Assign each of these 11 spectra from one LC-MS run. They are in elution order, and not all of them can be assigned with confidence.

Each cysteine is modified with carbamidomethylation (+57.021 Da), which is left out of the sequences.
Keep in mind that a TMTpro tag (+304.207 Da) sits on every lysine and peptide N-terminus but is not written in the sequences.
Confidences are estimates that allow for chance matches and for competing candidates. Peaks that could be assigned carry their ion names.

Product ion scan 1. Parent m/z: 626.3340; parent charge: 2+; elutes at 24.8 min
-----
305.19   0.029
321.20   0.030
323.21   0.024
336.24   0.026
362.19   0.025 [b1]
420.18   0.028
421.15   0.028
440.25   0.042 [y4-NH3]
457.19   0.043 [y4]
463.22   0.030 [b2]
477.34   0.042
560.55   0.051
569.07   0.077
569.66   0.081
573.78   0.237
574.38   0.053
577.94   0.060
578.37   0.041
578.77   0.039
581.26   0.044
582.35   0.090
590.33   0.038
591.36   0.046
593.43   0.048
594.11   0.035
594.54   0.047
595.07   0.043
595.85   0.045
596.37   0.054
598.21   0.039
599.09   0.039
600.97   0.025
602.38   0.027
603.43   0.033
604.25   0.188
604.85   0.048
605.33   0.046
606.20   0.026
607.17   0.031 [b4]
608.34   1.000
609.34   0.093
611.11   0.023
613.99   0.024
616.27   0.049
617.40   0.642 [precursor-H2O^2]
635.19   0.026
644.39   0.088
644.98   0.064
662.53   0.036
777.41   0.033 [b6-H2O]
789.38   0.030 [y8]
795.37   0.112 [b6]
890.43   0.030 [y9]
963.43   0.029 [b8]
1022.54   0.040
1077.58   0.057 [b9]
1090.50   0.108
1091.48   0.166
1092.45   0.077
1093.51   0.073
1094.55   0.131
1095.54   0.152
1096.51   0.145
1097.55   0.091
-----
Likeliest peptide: GTGSSTPANR
Match confidence: 0.75

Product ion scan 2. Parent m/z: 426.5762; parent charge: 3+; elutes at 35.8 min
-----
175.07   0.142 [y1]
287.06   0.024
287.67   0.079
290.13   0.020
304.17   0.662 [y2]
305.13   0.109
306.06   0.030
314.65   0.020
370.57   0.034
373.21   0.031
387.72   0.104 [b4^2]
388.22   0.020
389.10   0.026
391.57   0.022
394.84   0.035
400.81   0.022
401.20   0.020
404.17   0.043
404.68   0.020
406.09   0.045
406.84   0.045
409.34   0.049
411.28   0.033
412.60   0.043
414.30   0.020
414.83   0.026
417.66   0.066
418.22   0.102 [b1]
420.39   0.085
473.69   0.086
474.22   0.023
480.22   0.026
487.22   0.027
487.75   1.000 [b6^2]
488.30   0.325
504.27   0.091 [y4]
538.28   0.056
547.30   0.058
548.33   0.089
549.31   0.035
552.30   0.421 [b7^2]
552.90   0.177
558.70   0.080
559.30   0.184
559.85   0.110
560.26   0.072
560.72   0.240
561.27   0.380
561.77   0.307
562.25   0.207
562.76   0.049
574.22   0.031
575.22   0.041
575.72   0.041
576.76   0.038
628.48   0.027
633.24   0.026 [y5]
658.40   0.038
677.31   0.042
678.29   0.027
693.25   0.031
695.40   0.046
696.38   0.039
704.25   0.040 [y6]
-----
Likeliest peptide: LRAEAEER
Match confidence: 0.90

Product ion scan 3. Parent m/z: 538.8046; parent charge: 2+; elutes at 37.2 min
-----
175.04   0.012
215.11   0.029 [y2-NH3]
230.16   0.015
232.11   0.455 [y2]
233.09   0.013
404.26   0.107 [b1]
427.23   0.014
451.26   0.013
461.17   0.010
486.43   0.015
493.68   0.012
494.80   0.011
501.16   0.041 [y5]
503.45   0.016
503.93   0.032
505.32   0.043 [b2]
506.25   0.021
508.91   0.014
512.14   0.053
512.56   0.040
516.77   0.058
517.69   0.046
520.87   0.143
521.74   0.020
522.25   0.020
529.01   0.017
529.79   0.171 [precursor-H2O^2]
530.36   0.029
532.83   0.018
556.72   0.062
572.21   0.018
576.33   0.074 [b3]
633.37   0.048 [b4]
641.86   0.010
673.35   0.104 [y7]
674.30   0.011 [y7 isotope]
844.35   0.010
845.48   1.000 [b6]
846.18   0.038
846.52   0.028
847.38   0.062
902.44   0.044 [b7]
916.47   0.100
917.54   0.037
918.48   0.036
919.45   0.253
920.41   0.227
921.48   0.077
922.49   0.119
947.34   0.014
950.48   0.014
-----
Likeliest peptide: VTAGPDGR
Match confidence: 0.90

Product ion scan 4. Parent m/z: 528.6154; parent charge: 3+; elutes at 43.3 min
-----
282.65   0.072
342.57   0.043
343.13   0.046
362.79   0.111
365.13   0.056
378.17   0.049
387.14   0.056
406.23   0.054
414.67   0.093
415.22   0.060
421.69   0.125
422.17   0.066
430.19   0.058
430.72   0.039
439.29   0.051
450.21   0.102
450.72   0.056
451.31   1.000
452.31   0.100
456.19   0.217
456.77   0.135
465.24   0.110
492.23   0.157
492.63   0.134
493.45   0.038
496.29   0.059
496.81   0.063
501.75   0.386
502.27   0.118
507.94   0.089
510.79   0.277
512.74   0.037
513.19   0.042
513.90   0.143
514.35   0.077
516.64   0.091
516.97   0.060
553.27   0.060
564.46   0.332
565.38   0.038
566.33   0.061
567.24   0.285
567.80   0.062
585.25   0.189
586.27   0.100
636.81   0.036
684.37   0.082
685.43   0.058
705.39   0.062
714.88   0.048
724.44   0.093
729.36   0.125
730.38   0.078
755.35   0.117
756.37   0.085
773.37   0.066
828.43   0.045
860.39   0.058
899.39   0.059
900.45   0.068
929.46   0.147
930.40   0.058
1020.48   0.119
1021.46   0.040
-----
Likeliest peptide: none found

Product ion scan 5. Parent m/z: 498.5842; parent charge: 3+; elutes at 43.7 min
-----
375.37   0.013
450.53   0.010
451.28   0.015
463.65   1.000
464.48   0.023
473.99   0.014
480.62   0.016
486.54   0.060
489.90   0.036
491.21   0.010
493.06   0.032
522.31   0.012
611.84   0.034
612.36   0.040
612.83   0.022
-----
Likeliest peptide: unknown

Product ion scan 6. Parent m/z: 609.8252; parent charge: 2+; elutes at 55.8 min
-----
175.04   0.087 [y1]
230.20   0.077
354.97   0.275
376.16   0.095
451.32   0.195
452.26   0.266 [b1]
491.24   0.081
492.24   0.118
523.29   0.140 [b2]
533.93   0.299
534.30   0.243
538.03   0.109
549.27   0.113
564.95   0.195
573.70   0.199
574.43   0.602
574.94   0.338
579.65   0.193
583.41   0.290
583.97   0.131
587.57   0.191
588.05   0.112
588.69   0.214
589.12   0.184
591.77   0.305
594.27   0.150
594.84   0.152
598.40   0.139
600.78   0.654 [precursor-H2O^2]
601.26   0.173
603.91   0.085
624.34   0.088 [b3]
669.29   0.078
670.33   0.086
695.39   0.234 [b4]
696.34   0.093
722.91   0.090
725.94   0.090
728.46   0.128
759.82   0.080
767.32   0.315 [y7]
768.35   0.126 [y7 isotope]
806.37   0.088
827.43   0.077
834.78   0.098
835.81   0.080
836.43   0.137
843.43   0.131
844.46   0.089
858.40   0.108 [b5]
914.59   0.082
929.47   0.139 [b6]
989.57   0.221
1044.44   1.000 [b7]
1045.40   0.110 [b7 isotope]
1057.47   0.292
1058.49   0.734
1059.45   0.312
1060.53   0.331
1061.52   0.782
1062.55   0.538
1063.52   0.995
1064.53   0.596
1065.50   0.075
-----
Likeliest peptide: FATAYADR
Match confidence: 0.90

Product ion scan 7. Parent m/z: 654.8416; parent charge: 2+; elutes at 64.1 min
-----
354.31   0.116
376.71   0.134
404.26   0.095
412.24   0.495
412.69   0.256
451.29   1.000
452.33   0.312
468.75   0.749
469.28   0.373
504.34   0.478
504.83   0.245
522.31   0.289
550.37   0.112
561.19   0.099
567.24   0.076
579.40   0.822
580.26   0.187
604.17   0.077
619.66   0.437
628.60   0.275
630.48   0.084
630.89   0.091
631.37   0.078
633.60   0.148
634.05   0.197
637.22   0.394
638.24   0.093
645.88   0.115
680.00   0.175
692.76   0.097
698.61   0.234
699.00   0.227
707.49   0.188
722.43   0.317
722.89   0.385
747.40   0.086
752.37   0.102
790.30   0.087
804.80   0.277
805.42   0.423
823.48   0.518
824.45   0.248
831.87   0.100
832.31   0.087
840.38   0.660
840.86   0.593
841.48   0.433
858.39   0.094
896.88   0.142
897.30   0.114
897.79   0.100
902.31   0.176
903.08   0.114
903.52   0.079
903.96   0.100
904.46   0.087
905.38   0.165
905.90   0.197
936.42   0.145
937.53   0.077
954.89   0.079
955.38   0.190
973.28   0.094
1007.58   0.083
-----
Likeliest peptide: no reliable match

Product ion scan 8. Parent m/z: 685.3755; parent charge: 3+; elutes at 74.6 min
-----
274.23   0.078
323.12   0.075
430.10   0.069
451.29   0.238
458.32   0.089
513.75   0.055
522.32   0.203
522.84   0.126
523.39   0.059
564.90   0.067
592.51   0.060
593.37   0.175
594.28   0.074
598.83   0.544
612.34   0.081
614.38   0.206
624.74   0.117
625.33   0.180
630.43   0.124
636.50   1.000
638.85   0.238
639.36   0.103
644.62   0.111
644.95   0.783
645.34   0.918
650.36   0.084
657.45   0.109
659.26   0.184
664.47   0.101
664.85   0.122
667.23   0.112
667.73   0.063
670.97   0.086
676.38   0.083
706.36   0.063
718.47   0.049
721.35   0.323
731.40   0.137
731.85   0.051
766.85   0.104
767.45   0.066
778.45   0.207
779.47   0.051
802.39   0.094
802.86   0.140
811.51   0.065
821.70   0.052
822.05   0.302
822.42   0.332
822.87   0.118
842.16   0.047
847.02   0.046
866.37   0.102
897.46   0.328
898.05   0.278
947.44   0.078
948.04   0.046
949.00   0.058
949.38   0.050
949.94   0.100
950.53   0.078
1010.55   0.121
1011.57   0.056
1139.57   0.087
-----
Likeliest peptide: unassigned

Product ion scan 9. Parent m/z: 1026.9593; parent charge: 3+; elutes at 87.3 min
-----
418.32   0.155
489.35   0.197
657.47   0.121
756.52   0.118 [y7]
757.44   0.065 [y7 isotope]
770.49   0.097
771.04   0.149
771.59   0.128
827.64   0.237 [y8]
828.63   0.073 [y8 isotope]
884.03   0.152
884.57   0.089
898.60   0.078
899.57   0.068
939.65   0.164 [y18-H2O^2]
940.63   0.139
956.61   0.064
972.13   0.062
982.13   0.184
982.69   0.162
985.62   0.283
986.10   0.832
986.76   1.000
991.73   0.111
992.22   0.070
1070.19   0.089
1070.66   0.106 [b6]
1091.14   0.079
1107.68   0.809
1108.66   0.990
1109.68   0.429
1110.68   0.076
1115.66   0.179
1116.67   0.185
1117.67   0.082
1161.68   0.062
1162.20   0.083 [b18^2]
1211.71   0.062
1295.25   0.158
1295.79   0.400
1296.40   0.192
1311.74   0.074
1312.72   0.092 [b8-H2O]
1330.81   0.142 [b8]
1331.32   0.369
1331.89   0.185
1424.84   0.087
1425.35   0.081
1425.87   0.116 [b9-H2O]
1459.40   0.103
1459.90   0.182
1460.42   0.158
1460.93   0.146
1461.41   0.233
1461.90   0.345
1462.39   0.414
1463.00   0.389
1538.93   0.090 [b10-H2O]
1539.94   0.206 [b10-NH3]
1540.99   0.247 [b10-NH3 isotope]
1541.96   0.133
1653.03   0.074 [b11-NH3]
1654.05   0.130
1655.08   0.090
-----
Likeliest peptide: RTTLFFLM[+15.9949]ILLSVLLGIAAVVVGRR
Match confidence: 0.45

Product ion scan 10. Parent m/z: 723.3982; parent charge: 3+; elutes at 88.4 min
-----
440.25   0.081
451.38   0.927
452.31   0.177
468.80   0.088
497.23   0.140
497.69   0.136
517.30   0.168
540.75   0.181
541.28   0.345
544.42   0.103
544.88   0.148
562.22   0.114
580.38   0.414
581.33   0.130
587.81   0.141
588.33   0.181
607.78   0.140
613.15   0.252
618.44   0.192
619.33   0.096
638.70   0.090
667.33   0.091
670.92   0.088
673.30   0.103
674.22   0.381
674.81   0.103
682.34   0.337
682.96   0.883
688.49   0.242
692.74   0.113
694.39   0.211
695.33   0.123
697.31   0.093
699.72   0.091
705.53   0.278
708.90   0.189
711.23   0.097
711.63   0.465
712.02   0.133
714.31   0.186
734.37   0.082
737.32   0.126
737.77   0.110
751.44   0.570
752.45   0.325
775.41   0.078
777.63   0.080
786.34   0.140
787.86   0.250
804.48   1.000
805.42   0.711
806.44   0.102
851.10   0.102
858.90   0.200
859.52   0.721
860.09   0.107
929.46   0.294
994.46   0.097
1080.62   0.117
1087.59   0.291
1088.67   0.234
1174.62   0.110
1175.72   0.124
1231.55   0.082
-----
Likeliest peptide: no peptide assigned

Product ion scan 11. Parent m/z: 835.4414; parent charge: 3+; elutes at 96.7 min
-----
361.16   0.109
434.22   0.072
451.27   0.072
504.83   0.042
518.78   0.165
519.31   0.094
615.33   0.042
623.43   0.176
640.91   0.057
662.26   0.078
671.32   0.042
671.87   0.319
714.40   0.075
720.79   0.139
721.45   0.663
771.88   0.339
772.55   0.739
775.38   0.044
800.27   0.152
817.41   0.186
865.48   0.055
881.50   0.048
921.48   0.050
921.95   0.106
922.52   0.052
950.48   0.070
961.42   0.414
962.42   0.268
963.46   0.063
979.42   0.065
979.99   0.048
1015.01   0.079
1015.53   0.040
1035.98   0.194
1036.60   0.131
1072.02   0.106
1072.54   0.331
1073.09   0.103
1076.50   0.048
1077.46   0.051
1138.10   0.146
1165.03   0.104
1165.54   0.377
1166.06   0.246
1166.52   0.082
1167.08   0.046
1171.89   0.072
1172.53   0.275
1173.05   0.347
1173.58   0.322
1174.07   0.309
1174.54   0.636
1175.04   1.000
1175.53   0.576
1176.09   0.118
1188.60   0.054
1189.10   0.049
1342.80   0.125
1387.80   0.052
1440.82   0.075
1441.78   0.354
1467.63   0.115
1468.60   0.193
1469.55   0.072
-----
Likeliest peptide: unassigned

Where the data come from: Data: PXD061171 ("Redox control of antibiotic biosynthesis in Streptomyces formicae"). Sampled organism(s): Streptomyces formicae. The study examines how the formicamycin biosynthetic gene cluster in Streptomyces formicae is regulated by its pathway-specific regulators, including the redox-sensitive MarR-family repressor ForJ. Whole-cell proteomics compared wild type with a forJ deletion mutant grown on solid medium, using TMT16plex multiplexing with high-pH reversed-phase fractionation. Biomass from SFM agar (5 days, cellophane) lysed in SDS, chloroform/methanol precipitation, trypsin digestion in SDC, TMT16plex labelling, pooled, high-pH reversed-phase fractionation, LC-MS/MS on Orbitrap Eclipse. Experimental condition: material: whole-cell biomass; medium: SFM agar; time: 5 days growth. Protease used: trypsin. MS/MS on Orbitrap Eclipse, fragmentation by CID. Expect fragment mass errors of up to 0.5 m/z.